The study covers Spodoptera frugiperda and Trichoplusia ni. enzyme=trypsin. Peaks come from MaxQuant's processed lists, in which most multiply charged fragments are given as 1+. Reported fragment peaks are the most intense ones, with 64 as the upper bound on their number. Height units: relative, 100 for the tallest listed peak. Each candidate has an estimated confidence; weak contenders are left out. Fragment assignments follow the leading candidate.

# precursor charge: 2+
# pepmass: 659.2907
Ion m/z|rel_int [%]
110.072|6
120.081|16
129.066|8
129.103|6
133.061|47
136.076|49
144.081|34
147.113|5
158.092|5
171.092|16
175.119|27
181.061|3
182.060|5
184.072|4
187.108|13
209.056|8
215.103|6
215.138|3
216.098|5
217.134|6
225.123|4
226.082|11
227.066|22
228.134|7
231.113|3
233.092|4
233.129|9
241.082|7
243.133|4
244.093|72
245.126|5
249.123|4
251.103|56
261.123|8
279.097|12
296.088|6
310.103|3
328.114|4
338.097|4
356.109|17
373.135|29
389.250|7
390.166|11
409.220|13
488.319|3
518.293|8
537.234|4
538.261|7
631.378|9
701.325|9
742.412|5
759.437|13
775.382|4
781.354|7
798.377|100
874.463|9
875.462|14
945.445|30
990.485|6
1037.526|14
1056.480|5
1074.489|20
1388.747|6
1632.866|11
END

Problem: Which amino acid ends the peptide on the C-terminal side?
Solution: Arginine, written R.

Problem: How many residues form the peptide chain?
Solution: The peptide has 10 residues.

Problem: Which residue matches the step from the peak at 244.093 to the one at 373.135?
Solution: With a residue mass of 129.043, glutamate (E) matches the gap of 129.042.

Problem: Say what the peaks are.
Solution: immonium F (120.08), immonium Y (136.08), y1-NH3 (158.09), y1 (175.12), a2 (216.10), b2-H2O (226.08), b2-NH3 (227.07), internal PY-CO (233.13), b2 (244.09), y2-NH3 (245.13), internal PY (261.12), b3-NH3 (356.11), b3 (373.14), internal PYE (390.17), y3 (409.22), internal EFPY (537.23), y4 (538.26), y5 (701.33), y6-NH3 (781.35), y6 (798.38), y7 (945.45), y8-H2O (1056.48), y8 (1074.49)

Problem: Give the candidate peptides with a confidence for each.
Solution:
1. DQEFPYEFSR, 99%

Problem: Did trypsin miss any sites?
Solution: Zero missed sites.

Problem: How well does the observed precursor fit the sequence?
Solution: -0.4 ppm, based on a calculated m/z of 659.2909.

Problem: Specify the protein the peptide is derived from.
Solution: Large ribosomal subunit protein mL42 (SFRICE_009326, A0A2H1X136, Spodoptera frugiperda), residues 38 to 47.